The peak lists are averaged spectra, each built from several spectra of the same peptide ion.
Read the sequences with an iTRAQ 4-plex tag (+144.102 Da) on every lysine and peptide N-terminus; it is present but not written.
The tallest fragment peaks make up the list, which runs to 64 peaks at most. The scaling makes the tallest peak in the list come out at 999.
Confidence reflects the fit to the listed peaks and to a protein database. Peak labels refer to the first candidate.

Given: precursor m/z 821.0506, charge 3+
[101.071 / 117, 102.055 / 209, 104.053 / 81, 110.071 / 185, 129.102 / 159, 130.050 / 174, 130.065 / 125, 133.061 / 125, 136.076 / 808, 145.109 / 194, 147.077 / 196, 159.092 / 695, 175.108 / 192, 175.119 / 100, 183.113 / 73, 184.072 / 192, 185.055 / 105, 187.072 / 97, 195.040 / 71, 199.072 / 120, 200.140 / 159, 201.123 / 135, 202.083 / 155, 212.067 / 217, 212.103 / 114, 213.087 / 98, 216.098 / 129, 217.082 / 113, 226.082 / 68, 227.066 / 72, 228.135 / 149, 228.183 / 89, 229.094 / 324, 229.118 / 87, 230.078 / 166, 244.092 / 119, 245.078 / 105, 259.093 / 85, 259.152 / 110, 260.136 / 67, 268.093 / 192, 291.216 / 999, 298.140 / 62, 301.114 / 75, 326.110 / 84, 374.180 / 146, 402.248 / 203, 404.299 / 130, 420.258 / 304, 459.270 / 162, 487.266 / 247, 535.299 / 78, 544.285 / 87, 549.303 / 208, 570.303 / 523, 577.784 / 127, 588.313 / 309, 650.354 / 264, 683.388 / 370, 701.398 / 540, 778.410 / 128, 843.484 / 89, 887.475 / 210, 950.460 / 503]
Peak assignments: 101.071 imm(Q), 102.055 imm(E), 145.109 cleaved tag, 159.092 imm(W), 200.140 internal-NL-CO, 201.123 internal-DL-CO, 216.098 internal-DQ-CO, 228.135 internal-NL, 229.118 internal-DL, 244.092 internal-DQ, 259.093 internal-EE, 260.136 b1, 291.216 y1, 301.114 internal-QGD, 374.180 b2, 402.248 y2-H2O, 420.258 y2, 459.270 a3, 487.266 b3, 549.303 y3, 570.303 b4-H2O, 588.313 b4, 650.354 y4, 683.388 b5-H2O, 701.398 b5, 778.410 y5, 887.475 b6, 950.460 y7
ID: DNLTLWTS[Phospho]DLQGDQTEEK
Conf.: 55%
Close rivals: DNLTLWT[Phospho]SDLQGDQTEEK (40%)
These differ only in where the modification sits.
Source protein: 14-3-3 protein I (14-3-3I, C0H4V6)
Location: 238-255
Protein's organism: Plasmodium falciparum

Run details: Source species: Plasmodium falciparum. The method of fragmentation was HCD.